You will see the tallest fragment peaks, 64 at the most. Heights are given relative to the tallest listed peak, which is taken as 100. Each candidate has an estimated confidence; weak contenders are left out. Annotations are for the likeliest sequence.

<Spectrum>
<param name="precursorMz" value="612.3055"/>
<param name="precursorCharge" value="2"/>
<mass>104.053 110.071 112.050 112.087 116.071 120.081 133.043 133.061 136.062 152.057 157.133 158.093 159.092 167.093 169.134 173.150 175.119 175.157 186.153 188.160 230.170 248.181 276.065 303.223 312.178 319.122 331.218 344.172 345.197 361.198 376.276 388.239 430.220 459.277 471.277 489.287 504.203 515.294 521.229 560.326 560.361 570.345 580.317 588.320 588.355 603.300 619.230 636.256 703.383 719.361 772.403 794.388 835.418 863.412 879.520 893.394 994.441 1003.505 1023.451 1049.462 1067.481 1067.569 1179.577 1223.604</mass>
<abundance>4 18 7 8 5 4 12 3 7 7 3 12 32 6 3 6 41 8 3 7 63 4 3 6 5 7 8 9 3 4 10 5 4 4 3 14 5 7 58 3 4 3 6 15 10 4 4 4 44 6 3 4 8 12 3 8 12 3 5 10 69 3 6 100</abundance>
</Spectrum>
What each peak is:
112.09: Imm-R-17
133.04: Imm-C(cam)
158.09: y1-17
159.09: Imm-W
175.12: y1
230.17: cleaved tag
303.22: a1
331.22: b1
344.17: y2-17
361.20: y2
388.24: b2
471.28: b3-18
489.29: b3
504.20: y3-17
521.23: y3
560.36: a4
570.35: b4-18
588.36: b4
603.30: parent-18(2+)
619.23: y4-17
636.26: y4
703.38: b5
835.42: a6
863.41: b6
893.39: y7
1223.60: parent
Top candidate: (+229.16)-TGTVDC(+57.02)WR
Assignment confidence: 99%
Mods: a TMT 6/10/11-plex tag on the N-terminus and carbamidomethylation on C6 | Molecular formula: C49[13C]4H83N14[15N]O16S | Theoretical neutral mass: 1222.5967 Da | Matched intensity: 63% | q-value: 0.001

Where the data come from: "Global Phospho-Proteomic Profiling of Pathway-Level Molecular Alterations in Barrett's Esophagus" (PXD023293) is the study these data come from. Derived from Homo sapiens. Recorded for this sample: material: esophageal biopsy; multiplexed: Barrett's esophagus, paired adjacent normal and non-Barrett's control biopsies. Digestion protease: trypsin. Instrument = Q Exactive HF-X. Charge deconvolution was applied to those fragments whose charge was readable.